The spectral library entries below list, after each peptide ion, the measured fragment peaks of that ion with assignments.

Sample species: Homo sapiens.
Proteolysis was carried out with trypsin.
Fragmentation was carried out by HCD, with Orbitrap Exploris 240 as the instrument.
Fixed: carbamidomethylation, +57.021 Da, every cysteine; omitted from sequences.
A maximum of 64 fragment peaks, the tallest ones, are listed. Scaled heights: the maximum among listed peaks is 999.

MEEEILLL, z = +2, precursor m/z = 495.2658
110.071[69], 115.087[188], 120.081[119], 132.102[999] y1
157.134[93], 159.077[33], 187.072[173], 199.183[36]
201.123[630], 203.139[325], 229.118[150], 243.135[125]
245.187[50] y2, 259.093[93], 261.089[75] b2, 286.139[88]
298.101[44], 314.172[38], 316.115[264], 354.164[53] int. EEI-18
372.177[71] int. EEI, 390.135[48] b3, 401.204[36], 411.190[41]
415.183[58], 429.200[53], 457.191[48], 491.185[31] a4
519.176[137] b4, 544.226[97], 567.220[64], 604.262[44] a5
629.312[33], 632.260[37] b5, 657.307[73], 684.783[34]
820.122[37]
Certainty: 99%